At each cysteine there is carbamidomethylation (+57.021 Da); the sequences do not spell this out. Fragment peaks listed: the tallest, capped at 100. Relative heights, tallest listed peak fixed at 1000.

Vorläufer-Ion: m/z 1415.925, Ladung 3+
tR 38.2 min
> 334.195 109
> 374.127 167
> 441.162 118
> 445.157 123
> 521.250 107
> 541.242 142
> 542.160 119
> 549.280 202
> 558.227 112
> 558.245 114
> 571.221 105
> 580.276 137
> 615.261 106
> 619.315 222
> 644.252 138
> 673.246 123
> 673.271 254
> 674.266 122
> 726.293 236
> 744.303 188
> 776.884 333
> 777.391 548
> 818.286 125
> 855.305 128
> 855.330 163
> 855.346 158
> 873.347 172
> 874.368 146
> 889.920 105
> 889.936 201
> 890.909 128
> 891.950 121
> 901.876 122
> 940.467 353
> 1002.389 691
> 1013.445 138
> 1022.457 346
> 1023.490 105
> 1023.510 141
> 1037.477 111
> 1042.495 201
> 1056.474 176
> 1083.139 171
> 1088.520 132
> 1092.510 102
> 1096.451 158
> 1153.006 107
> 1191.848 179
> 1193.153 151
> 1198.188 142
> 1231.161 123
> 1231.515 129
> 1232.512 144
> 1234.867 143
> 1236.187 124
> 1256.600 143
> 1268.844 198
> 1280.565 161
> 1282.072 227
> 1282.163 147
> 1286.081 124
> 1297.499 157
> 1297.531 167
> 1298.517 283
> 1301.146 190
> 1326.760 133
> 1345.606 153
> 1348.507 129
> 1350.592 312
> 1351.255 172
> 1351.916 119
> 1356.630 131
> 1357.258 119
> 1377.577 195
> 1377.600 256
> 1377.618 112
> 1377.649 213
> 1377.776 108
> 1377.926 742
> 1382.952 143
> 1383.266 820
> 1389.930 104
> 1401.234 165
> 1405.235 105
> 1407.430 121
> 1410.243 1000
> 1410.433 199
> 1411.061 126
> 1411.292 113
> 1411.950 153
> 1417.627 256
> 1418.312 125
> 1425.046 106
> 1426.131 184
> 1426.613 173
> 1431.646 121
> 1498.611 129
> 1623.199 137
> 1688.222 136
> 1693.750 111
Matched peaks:
445.157  int DAEE
558.245  b5
615.261  int PPPRS[Phospho]
619.315  y6
673.271  b6
726.293  b7-H2O
744.303  b7
776.884  y15++
777.391  y15++ 13C
855.330  b8-H2O
873.347  b8
889.936  y17++
940.467  y9
1002.389  b9
1013.445  y19-NH3++
1023.490  y10-H2O
1056.474  y20-H3PO4++
1096.451  y20-H2O++
1280.565  y23++
1297.499  b12-H3PO4
1298.517  b23-H3PO4++
1377.618  y25++
1383.266  precursor-H3PO4+++
1410.243  precursor-NH3+++
1417.627  y26-NH3++
1426.131  y26++
Peptide: EEALDDAEEPES[Phospho]PPPPPRS[Phospho]PS[Phospho]PEPTVVDTPSHASQSAR
Conf.: strong, 85%
Other contenders: something unlisted [very weak, 15%]
Modifications: phosphorylation on S12, phosphorylation on S19 and phosphorylation on S21 | Monoisotopic mass: 4244.7502 Da | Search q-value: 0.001 | Source protein: Arginine-glutamic acid dipeptide repeats protein (RERE, Q9P2R6) | Residues: 1095-1132 | Taxon: Homo sapiens

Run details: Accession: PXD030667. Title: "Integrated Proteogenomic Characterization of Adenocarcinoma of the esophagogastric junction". Organism(s): Homo sapiens. The proteins underwent trypsin digestion. Run on autoflex.